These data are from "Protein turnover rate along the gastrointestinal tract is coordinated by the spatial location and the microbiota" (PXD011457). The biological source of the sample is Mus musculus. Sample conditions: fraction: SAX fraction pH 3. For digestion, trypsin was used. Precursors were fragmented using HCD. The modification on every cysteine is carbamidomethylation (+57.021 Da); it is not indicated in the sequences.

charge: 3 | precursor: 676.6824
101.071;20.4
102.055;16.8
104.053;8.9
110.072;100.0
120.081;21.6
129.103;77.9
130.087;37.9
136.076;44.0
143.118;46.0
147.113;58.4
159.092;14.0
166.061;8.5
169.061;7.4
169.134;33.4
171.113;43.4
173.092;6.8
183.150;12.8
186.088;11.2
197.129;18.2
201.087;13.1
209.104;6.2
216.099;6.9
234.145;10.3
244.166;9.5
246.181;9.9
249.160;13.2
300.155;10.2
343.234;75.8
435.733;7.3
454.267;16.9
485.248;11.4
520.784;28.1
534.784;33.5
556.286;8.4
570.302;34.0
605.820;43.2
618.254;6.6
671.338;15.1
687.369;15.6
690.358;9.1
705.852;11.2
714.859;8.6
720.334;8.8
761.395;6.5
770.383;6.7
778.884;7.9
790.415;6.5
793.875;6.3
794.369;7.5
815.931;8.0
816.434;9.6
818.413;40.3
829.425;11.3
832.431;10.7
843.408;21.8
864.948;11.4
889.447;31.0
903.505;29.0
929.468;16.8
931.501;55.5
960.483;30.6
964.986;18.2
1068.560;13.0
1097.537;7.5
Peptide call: VAEAYRQLHAAMSQEPVK
Est. probability: 99%
Mods: none
Monoisotopic mass: 2027.0258 Da
Share of listed intensity explained: 82%
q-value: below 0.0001
Protein: Rhophilin-2 (Rhpn2, Q8BWR8)
Position in protein: 317-334
Measured neutral mass: 2027.025 Da
Residues whose order the peaks leave open: Y5-R6
Peak labels:
- 101.071: immonium Q
- 102.055: immonium E
- 104.053: immonium M
- 110.072: immonium H
- 129.103: y1-H2O
- 130.087: y1-NH3
- 136.076: immonium Y
- 143.118: a2
- 147.113: y1
- 169.134: internal-PV-CO
- 171.113: b2
- 173.092: internal-AE-CO
- 197.129: internal-PV
- 201.087: internal-AE
- 209.104: internal-HA
- 216.099: internal-SQ
- 246.181: y2
- 300.155: b3
- 343.234: y3
- 454.267: y4-H2O
- 534.784: b9²⁺
- 570.302: b10²⁺
- 605.820: b11²⁺
- 671.338: b12²⁺
- 687.369: y6
- 690.358: b6
- 705.852: b13-H2O²⁺
- 714.859: b13²⁺
- 778.884: b14²⁺
- 818.413: b7
- 829.425: y14²⁺
- 843.408: b15²⁺
- 864.948: y15²⁺
- 889.447: y8
- 903.505: a8
- 929.468: y16²⁺
- 931.501: b8
- 960.483: y9
- 964.986: y17²⁺
- 1068.560: b9
- 1097.537: y10